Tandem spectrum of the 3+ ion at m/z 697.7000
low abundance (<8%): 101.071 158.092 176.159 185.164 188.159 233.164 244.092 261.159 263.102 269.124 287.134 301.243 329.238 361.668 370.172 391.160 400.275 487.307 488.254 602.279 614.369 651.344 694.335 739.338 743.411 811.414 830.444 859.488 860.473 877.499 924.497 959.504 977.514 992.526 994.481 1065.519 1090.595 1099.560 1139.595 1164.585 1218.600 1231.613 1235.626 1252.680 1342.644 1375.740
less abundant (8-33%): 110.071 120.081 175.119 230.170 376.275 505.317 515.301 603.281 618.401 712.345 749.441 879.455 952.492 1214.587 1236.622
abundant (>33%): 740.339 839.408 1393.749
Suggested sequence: [TMT6plex]-EEDHVIFDQMLEK[TMT6plex] (near certain, 99%)
Formula: C87[13C]8H149N19[15N]2O29S; Matched intensity: 67%; Source protein: ADF-H domain-containing protein (NEMVEDRAFT_v1g215979, A7SQU7); Location: 55-67; Organism: Nematostella vectensis; Observed mass: 2090.078 Da; Order not fixed by the main ion series: E1-E2
Fragment annotation: 376.275 y1 +K[TMT6plex] | 505.317 y2 +E | 618.401 y3 +L | 749.441 y4 +M | 877.499 y5 +Q | 992.526 y6 +D | 1139.595 y7 +F | 1252.680 y8 +I | 488.254 b2 +[TMT6plex]-EE | 603.281 b3 +D | 740.339 b4 +H | 839.408 b5 +V | 952.492 b6 +I | 1099.560 b7 +F | 1214.587 b8 +D | 1342.644 b9 +Q | 487.307 y2-H2O | 859.488 y5-H2O | 860.473 y5-NH3 | 361.668 b4-H2O(2+) | 712.345 a4 | 811.414 a5 | 924.497 a6 | 233.164 internal IF-CO | 244.092 internal DQ | 261.159 internal IF | 263.102 internal FD | 391.160 internal FDQ | 101.071 imm Q | 110.071 imm H | 120.081 imm F | 230.170 whole tag

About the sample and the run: Sample source (organism): Nematostella vectensis. Sample conditions: material: decellularized mesoglea (extracellular matrix). Protein cleavage by trypsin. MS/MS acquired on Q Exactive.